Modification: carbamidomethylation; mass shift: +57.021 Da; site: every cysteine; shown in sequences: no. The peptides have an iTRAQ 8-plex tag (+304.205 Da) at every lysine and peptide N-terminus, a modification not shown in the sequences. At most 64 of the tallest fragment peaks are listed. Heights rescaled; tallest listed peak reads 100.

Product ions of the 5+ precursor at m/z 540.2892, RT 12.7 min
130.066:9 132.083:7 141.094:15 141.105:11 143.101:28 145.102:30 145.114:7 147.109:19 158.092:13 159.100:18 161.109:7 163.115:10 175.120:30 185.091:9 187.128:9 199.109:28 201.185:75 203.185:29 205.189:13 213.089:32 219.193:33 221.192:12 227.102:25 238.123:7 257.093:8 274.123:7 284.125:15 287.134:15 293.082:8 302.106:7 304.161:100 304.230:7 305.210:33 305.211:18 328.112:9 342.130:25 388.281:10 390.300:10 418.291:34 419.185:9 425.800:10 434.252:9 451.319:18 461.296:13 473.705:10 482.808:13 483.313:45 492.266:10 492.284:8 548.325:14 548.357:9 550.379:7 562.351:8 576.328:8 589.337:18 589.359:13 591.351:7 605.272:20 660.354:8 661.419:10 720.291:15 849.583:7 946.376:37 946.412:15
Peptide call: IKDPDAAKPEDWDER
Assignment confidence: 99%
Modified residues: only the fixed ones
Calculated mass: 2696.4538 Da
Mass error: -16.3 ppm
Share of listed intensity explained: 38%
Bonds covered: 10 of 14
Protein: Calreticulin (Calr, P18418)
Residues: 208-222
Stretches of unproven order: P4-D5, A6-K8, P9-E10
Marked peaks:
y(1)-NH3	158.092
y(1)	175.120
int. PDA	284.125
y(2)-NH3	287.134
y(2)	304.161
intact tag	305.211
int. DPD	328.112
int. PED	342.130
a(1)	390.300
b(1)	418.291
y(3)	419.185
b(2) 2+	425.800
y(7) 2+	473.705
b(3) 2+	483.313
b(5) 2+	589.359
y(4)	605.272
y(5)	720.291
y(7)	946.376

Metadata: Species: Rattus norvegicus. Recorded for this sample: strain: Sprague-Dawley; material: whole brain tissue; time: 24 h after surgery; mixed groups: cecal ligation and puncture sepsis and sham surgery. Enzyme used for proteolysis: trypsin. Acquisition was done on TripleTOF 5600.